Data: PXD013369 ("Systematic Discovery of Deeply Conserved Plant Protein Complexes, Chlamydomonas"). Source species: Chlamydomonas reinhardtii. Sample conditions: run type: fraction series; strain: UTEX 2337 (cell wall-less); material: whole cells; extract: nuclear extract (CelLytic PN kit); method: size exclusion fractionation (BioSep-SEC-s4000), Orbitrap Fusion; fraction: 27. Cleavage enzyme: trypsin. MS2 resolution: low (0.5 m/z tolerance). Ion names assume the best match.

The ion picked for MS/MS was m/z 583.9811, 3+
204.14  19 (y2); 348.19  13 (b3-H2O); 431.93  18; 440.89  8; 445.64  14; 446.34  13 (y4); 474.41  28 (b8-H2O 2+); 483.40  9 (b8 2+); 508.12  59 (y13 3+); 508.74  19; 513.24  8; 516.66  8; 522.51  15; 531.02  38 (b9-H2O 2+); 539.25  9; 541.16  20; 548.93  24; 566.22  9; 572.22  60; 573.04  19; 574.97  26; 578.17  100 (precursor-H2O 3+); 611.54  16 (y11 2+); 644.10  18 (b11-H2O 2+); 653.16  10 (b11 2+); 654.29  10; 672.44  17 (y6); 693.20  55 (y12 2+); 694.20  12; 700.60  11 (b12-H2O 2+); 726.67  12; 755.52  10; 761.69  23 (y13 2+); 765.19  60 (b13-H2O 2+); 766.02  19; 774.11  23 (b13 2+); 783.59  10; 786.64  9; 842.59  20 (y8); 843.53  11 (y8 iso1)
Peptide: EVHYNQHGLLLLEGK
Est. probability: 0.99
Calculated monoisotopic mass: 1748.9210 Da | Error: +0.3 ppm | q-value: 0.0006 | Protein's organism: Chlamydomonas reinhardtii | Observed mass: 1748.921 Da